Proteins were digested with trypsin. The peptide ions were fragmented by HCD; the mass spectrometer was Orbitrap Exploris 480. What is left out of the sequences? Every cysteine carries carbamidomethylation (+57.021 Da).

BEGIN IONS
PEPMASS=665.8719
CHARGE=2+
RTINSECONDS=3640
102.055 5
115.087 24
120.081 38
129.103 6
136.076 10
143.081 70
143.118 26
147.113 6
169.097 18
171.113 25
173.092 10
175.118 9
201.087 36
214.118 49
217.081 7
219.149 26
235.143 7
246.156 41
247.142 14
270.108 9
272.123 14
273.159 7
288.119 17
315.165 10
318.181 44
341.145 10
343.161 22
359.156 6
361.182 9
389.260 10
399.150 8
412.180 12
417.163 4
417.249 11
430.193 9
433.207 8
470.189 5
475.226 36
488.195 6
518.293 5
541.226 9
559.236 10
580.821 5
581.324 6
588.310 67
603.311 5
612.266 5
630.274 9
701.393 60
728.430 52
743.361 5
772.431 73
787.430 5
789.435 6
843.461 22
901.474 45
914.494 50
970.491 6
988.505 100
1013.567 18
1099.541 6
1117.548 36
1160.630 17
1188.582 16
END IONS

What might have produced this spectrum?
AVFVADPIENKK
ID confidence: very strong, 99%

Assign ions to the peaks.
y1+ at 147.113, y4+ at 518.293, y6+ at 728.430, y7+ at 843.461, y8+ at 914.494, y9+ at 1013.567, y10+ at 1160.630, y10++ at 580.821, b2+ at 171.113, b3+ at 318.181, b4+ at 417.249, b6+ at 603.311, y1-H2O+ at 129.103, a2+ at 143.118, internal FVAD at 433.207, imm E at 102.055, imm F at 120.081, y10++ isotope at 581.324
Another precursor seems to contribute: AAAESEALLNDAR [z=2] - b2+ at 143.081, y1+ at 175.118, b3+ at 214.118, y2+ at 246.156, b4+ at 343.161, y3+ at 361.182, b5+ at 430.193, y4+ at 475.226, b6+ at 559.236, y5+ at 588.310, b7+ at 630.274, y6+ at 701.393, b8+ at 743.361, y7+ at 772.431, y8+ at 901.474, y9+ at 988.505, y10+ at 1117.548, y11+ at 1188.582